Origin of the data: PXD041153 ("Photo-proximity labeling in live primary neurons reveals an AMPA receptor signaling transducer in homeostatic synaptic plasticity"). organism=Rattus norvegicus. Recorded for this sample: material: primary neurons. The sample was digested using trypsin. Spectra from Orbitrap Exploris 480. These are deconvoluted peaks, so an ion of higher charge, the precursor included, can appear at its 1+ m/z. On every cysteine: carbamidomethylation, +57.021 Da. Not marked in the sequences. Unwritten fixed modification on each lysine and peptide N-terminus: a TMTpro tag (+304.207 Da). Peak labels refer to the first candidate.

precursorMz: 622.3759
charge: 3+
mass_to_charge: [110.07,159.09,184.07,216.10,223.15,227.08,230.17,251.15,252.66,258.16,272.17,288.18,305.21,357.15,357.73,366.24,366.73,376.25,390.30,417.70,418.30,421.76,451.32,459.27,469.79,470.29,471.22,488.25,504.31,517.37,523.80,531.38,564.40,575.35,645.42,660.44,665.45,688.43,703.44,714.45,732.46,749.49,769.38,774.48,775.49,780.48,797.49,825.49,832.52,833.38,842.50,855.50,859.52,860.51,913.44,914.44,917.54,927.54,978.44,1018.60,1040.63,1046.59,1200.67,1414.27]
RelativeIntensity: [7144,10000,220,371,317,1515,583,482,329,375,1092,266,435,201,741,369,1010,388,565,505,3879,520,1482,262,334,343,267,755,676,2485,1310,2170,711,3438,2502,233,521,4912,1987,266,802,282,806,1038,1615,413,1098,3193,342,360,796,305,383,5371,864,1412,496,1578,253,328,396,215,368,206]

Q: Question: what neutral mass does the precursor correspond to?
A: Computed: 1864.106 Da. Method: (m/z − 1.00728) × 3.

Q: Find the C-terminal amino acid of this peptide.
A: Lysine, i.e. K.

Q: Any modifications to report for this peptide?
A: No, nothing to report.

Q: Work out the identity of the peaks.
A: 451.32 -> y1 | 564.40 -> y2 | 665.45 -> y3 | 780.48 -> y4 | 927.54 -> y5 | 1040.63 -> y6 | 376.25 -> b1 | 504.31 -> b2 | 575.35 -> b3 | 688.43 -> b4 | 825.49 -> b5 | 469.79 -> b6^2 | 1200.67 -> b8 | 660.44 -> a4 | 797.49 -> a5 | 110.07 -> imm. H | 305.21 -> cleaved tag | 470.29 -> b6^2 13C

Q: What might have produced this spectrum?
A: AQALHLFDTLK
Probability correct: 0.99
Runners-up: nothing close

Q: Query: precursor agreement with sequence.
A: Compared with the calculated m/z (622.3762), the error amounts to -0.5 ppm.